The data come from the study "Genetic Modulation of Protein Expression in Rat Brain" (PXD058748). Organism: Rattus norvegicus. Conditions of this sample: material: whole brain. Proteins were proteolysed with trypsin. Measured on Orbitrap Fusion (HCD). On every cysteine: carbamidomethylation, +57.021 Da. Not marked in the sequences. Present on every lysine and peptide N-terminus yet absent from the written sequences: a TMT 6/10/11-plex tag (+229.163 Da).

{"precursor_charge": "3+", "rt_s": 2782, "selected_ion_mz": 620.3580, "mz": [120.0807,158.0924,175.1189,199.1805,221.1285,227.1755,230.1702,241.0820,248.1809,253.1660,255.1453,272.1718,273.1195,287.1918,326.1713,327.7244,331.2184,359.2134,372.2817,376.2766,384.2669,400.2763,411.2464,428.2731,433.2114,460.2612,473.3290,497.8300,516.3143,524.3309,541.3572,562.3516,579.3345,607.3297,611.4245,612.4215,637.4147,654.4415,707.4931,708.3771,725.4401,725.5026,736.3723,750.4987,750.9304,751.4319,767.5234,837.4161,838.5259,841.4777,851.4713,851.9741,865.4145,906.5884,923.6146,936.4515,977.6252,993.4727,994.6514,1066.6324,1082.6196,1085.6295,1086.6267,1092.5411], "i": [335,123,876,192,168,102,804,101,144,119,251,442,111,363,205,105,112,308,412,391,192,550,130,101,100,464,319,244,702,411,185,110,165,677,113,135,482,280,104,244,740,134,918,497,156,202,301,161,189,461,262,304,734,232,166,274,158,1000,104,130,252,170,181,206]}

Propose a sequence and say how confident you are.
ETFEEAGVLLLRPR
Est. probability: 99%
Alternative assignments: none

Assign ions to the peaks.
F immonium = 120.08; y1-17 = 158.09; y1 = 175.12; internal-LL-28 = 199.18; internal-LL = 227.18; cleaved tag = 230.17; y2-17 = 255.15; y2 = 272.17; y5(2+) = 327.72; a1 = 331.22; b1 = 359.21; y6(2+) = 384.27; y3-17 = 411.25; y3 = 428.27; b2 = 460.26; y9(2+) = 497.83; y4-17 = 524.33; y4 = 541.36; y10(2+) = 562.35; a3 = 579.33; b3 = 607.33; y5-17 = 637.41; y5 = 654.44; a4 = 708.38; b4 = 736.37; y6-17 = 750.50; y13(2+) = 750.93; y13(2+) M+1 = 751.43; y6 = 767.52; a5 = 837.42; b5 = 865.41; y8-17 = 906.59; y8 = 923.61; b6 = 936.45; y9-17 = 977.63; b7 = 993.47; y9 = 994.65; b8 = 1092.54